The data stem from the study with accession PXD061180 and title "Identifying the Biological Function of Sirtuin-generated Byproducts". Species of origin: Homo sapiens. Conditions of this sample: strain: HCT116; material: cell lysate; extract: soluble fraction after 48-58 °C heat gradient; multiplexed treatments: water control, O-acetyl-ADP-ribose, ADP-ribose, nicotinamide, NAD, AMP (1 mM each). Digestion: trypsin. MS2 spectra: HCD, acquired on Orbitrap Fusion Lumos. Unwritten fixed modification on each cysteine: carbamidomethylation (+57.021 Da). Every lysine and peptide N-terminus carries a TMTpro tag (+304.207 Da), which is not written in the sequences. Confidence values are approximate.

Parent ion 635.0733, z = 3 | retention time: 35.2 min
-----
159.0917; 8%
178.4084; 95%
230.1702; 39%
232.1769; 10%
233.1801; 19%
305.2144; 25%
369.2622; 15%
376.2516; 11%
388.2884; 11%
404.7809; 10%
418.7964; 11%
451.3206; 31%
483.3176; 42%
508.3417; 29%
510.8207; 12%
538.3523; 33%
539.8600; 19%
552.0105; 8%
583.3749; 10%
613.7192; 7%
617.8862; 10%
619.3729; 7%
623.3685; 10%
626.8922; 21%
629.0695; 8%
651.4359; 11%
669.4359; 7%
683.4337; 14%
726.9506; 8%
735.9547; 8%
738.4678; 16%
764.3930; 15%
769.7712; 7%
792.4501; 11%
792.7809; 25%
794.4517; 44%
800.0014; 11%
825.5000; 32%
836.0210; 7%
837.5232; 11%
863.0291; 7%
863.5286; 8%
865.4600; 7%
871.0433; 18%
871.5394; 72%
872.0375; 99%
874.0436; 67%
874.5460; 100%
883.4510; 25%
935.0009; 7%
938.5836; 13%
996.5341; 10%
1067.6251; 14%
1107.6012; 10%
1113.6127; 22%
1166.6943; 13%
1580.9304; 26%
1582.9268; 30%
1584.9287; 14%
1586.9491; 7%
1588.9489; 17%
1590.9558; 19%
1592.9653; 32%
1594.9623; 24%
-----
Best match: KVEISSLSK
Confidence in the match: 99%
Lower-ranked matches: none found
Calculated monoisotopic mass: 1902.1971 Da; Matched intensity: 25%; Backbone bonds with an ion: 8 of 8; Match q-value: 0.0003; Neutral mass: 1902.198 Da; Order taken from the database: none
Explained peaks: 305.2144: whole tag | 369.2622: b1(2+) | 418.7964: b2(2+) | 451.3206: y1 | 483.3176: b3(2+) | 538.3523: y2 | 539.8600: b4(2+) | 583.3749: b5(2+) | 617.8862: b6-H2O(2+) | 626.8922: b6(2+) | 629.0695: p-H2O(3+) | 651.4359: y3 | 683.4337: b7(2+) | 726.9506: b8(2+) | 738.4678: y4 | 825.5000: y5 | 938.5836: y6 | 1067.6251: y7 | 1166.6943: y8